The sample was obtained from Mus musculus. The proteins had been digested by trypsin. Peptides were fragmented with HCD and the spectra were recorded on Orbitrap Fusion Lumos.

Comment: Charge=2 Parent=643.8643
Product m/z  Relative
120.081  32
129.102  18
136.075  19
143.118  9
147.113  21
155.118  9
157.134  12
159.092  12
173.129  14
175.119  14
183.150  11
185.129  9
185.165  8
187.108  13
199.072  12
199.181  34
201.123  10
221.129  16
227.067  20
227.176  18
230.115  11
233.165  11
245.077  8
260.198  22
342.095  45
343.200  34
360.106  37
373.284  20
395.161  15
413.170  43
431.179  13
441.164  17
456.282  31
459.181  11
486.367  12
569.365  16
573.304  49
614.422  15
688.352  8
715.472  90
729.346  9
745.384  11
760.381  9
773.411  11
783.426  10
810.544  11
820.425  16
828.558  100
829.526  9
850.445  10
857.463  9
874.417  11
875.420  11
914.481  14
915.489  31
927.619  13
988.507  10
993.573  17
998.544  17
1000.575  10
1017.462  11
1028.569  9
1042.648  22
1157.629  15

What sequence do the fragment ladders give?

Neutral mass 1285.714 Da (precursor m/z 643.8643, 2+).

With water plus a proton (19.018) as the starting point, the y ladder from the C-terminus reads:
y1 147.113: +128.095 = K
y2 260.198: +113.085 = L/I
y3 373.284: +113.086 = L/I
y4 486.367: +113.083 = L/I
y5 614.422: +128.055 = Q
y6 715.472: +101.050 = T
y7 828.558: +113.086 = L/I
y8 927.619: +99.061 = V
y9 1042.648: +115.029 = D
Delta mass, final y ion to intact peptide (MH+): 244.07 = tentatively D + E, or M(+15.99) + P, order unknown

b ladder, starting at 1.007 for a proton, read from the N-terminus:
b2 245.077: +244.070 = tentatively D + E, or M(+15.99) + P, order unknown
b3 360.106: +115.029 = D
b4 459.181: +99.075 = V

Putting the steps together: [gap 244.070]DVLTQLLLK. This is not a full sequence. Any L could be I.

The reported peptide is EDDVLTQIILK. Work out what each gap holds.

ED weighs 244.070, for the gap of 244.070.
Calculated mass 1285.713 Da; observed 1285.714 Da.

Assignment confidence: near certain, 99%
What each peak is: 129.102 (y1-H2O), 147.113 (y1), 227.067 (b2-H2O), 245.077 (b2), 260.198 (y2), 342.095 (b3-H2O), 343.200 (int. LTQ), 360.106 (b3), 373.284 (y3), 431.179 (a4), 441.164 (b4-H2O), 456.282 (int. LTQI), 459.181 (b4), 486.367 (y4), 614.422 (y5), 715.472 (y6), 810.544 (y7-H2O), 828.558 (y7), 927.619 (y8), 1042.648 (y9)